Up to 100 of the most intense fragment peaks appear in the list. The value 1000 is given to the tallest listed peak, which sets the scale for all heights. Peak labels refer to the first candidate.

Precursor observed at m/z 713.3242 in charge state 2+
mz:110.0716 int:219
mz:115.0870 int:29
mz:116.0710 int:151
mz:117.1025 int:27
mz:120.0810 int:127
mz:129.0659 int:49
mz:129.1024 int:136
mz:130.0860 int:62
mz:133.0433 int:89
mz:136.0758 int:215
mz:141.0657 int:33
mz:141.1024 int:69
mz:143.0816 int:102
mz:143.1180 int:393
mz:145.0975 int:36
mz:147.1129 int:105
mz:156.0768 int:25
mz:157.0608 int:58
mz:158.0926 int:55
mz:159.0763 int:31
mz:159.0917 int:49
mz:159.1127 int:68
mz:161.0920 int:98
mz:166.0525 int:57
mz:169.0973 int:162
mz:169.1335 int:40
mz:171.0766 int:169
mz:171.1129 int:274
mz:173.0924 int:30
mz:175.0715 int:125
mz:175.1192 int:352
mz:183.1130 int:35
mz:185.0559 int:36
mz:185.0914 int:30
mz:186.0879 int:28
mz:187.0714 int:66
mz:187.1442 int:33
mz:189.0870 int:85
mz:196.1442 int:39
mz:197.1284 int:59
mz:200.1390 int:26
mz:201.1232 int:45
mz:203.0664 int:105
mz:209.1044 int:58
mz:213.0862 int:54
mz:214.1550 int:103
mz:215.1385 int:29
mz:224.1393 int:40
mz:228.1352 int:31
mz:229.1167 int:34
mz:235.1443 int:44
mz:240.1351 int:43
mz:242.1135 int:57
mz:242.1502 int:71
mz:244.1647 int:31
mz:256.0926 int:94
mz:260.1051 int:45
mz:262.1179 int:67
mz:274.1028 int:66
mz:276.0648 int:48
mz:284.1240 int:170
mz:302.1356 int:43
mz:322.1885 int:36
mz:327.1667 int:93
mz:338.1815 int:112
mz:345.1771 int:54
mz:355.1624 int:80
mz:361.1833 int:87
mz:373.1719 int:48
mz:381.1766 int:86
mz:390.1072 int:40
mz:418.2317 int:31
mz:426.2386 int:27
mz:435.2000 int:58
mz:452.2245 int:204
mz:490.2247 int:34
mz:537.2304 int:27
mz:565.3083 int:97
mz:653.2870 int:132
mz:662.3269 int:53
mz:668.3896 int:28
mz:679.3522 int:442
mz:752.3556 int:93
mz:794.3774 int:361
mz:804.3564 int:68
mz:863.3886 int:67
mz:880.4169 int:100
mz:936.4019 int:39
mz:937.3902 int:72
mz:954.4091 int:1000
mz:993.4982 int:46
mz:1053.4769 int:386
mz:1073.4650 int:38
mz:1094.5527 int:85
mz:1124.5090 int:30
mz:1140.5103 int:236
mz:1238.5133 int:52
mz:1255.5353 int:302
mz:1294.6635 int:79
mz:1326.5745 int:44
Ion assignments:
y1 +R: 175.1192
y2 +Y: 338.1815
y3 +N: 452.2245
y4 +L: 565.3083
y5 +N: 679.3522
y6 +D: 794.3774
y7 +C[+57.0215]: 954.4091
y8 +V: 1053.4769
y9 +S: 1140.5103
y10 +N[+0.9840]: 1255.5353
y11 +A: 1326.5745
b2 +VA: 171.1129
b4 +N[+0.9840]S: 373.1719
y1-17: 158.0926
y3-17: 435.2000
y5-17: 662.3269
y7-18: 936.4019
y7-17: 937.3902
y10-17: 1238.5133
b4-18: 355.1624
a2: 143.1180
a4: 345.1771
AN[+0.9840]-28 internal: 159.0763
N[+0.9840]S-28 internal: 175.0715
N[+0.9840]S-18 internal: 185.0559
AN[+0.9840] internal: 187.0714
NL-28 internal: 200.1390
N[+0.9840]S internal: 203.0664
NL internal: 228.1352
AN[+0.9840]S-18 internal: 256.0926
VC[+57.0215] internal: 260.1051
AN[+0.9840]S internal: 274.1028
C[+57.0215]D internal: 276.0648
N[+0.9840]SV-18 internal: 284.1240
N[+0.9840]SV internal: 302.1356
C[+57.0215]DN internal: 390.1072
immonium C(cam): 133.0433
immonium Y: 136.0758
Peptide: VAN[+0.9840]SVC[+57.0215]DNLNYR
Conf.: almost certain
Mods: deamidation on N3 and carbamidomethylation on C6
Molecular formula: C58H92N18O22S
Calculated monoisotopic mass: 1424.6354 Da
Error: -1.1 ppm
Explained intensity: 59%
Bond coverage: 11 of 11
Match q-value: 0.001
Order not fixed by the main ion series: none

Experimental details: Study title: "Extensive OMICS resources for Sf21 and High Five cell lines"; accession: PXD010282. Species listed for the study: Spodoptera frugiperda and Trichoplusia ni. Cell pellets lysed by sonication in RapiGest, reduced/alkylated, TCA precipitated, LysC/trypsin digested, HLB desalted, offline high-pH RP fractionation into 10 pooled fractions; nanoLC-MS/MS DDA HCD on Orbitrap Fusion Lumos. Experimental condition: strain: Sf21; material: cells; extract: tryptic peptides, high pH reversed-phase prefractionated; method: MaxQuant Andromeda peak list, HCD FTMS. Proteolytic enzyme: trypsin. The peak lists were processed by MaxQuant, which moves fragments of known charge to their 1+ m/z.